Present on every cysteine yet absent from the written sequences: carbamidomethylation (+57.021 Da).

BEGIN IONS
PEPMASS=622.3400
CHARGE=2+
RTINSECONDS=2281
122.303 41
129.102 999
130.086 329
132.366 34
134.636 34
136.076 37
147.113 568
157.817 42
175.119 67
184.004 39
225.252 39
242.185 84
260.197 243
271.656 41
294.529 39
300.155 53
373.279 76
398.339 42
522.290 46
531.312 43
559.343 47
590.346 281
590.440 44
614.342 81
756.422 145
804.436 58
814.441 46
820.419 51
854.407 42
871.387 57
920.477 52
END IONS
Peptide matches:
* (pyro)-QALKNM(ox)GEILK [very high, 99%]
Modified residues: cyclisation to pyroglutamate on the N-terminus and oxidation on M6
Elemental formula: C54H94N14O17S
Precursor mass error: +1.0 ppm
Explained intensity: 73%
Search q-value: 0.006
Residues whose order the peaks leave open: Q1-A2, L3-K4, N5-M6, G7-E8
Labelled peaks: 129.10 [y1-H2O]; 130.09 [y1-NH3]; 147.11 [y1]; 242.19 [y2-H2O]; 260.20 [y2]; 300.16 [GEI internal]; 373.28 [y3]; 522.29 [y9-H2O++]; 531.31 [y9++]; 559.34 [y5]; 756.42 [y7-CH4SO]; 820.42 [y7]; 871.39 [b8]; 920.48 [b9-CH4SO]

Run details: Material from Homo sapiens was analysed. Experimental condition: run type: fraction series; material: kidney cortex biopsy, pooled; fraction: gel slice 23. The protein sample was treated with trypsin for digestion. Acquisition instrument: Q Exactive HF.